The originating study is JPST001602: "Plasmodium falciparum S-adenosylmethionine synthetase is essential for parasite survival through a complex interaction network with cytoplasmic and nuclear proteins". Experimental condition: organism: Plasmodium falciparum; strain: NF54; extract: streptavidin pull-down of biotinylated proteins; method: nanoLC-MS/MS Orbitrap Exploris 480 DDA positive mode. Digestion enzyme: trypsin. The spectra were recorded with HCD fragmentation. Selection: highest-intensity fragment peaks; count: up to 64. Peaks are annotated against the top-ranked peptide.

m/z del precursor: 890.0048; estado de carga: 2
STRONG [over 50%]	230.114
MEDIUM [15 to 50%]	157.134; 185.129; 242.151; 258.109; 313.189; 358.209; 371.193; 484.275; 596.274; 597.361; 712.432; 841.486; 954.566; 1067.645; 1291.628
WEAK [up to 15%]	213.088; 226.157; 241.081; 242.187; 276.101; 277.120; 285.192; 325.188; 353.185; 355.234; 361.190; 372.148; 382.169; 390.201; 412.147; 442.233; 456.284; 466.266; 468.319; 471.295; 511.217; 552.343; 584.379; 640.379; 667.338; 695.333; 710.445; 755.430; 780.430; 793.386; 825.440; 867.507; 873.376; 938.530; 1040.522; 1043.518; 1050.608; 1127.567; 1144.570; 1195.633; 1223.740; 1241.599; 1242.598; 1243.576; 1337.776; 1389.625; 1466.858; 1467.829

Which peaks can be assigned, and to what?
157.134 a(2) | 185.129 b(2) | 213.088 y(2)-NH3 | 226.157 int(KP) | 230.114 y(2) | 242.151 int(LQ) | 242.187 int(LK) | 258.109 int(QE) | 285.192 a(3) | 313.189 b(3) | 353.185 int(LQE-H2O) | 355.234 int(GALL) | 358.209 y(3) | 371.193 int(LQE) | 442.233 b(4) | 471.295 y(4) | 584.379 y(5) | 596.274 b(6)-NH3 | 695.333 b(7)-NH3 | 712.432 y(7) | 825.440 b(8) | 841.486 y(8) | 938.530 b(9) | 954.566 y(9) | 1050.608 y(10)-NH3 | 1067.645 y(10) | 1195.633 b(12) | 1223.740 y(12) | 1337.776 y(13)

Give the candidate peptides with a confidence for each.
ALQENGVLLEGALLKPN [99%]

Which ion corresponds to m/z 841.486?
That peak, m/z 841.486, is y(8): the last 8 residues (EGALLKPN), charge 1+.